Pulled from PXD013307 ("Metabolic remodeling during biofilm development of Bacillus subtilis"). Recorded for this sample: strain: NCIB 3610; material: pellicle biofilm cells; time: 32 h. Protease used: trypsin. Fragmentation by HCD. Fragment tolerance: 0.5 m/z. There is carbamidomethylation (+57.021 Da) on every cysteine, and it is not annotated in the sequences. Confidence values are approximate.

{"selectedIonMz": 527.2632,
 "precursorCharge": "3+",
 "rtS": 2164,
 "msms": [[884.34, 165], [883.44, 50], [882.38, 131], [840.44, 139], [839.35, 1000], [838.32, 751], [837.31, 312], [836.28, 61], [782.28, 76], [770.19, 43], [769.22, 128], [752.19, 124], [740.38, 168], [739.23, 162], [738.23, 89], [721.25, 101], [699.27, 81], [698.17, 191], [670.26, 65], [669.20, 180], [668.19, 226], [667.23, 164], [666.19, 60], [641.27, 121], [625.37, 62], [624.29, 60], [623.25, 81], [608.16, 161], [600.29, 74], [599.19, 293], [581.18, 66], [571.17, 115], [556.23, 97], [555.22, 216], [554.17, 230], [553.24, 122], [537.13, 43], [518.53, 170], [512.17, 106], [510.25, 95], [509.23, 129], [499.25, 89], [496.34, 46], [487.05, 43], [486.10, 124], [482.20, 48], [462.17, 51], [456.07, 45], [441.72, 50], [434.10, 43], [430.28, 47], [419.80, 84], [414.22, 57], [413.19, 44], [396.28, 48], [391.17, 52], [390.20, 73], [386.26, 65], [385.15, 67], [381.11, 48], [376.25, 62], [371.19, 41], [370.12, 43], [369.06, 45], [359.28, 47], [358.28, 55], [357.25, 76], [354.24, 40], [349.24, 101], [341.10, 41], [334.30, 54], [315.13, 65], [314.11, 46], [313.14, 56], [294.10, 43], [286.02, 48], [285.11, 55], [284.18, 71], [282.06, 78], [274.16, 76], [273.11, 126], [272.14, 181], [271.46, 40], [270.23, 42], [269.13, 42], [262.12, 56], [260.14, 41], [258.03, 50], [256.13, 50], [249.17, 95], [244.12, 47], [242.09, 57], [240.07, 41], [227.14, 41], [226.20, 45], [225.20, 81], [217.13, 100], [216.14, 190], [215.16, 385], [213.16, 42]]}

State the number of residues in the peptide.
14 residues.

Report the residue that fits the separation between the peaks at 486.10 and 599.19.
Gap 113.09: leucine or isoleucine (L/I), residue mass 113.08.

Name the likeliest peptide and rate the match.
HSFGGIVIQEYSDK
P(correct): 99%

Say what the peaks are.
b4^2+ = 215.16, y2 = 262.12, b5 = 486.10, b5 isotope = 487.05, y4 = 512.17, a6 = 571.17, b6-18 = 581.18, b6 = 599.19, b6 isotope = 600.29, y5 = 641.27, b7 = 698.17, b7 isotope = 699.27, y6-17 = 752.19, y6 = 769.22, y6 isotope = 770.19, y7 = 882.38, y7 isotope = 883.44